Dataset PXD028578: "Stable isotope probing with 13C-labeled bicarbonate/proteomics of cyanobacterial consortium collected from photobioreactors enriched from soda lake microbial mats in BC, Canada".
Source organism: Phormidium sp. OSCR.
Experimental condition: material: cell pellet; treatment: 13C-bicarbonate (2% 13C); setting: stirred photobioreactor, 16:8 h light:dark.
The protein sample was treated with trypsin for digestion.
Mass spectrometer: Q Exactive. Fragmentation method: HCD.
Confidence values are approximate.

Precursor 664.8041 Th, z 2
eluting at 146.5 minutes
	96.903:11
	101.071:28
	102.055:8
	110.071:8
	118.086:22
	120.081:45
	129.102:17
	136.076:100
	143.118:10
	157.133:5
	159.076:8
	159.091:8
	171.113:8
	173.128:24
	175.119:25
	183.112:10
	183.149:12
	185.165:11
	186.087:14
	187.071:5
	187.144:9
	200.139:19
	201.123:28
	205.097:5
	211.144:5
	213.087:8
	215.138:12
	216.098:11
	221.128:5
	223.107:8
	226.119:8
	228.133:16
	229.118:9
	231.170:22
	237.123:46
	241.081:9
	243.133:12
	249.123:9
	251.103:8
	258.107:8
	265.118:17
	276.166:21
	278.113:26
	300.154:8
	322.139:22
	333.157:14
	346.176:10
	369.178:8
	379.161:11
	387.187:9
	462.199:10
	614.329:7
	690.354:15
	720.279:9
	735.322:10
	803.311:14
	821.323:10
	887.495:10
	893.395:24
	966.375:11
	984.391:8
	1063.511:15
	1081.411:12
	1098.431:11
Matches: {"FGQEEETYNIV": "99%"}
Modifications: none; Bonds covered: 8 of 10; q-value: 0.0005; Specificity: one end was not made by the enzyme
Identified fragments: 101.071 imm(Q) | 102.055 imm(E) | 118.086 y_1 | 120.081 imm(F) | 136.076 imm(Y) | 205.097 b_2 | 231.170 y_2 | 333.157 b_3 | 379.161 TYN internal | 462.199 b_4 | 720.279 b_6 | 803.311 b_7-H2O | 821.323 b_7 | 966.375 b_8-H2O | 984.391 b_8 | 1081.411 b_9-NH3 | 1098.431 b_9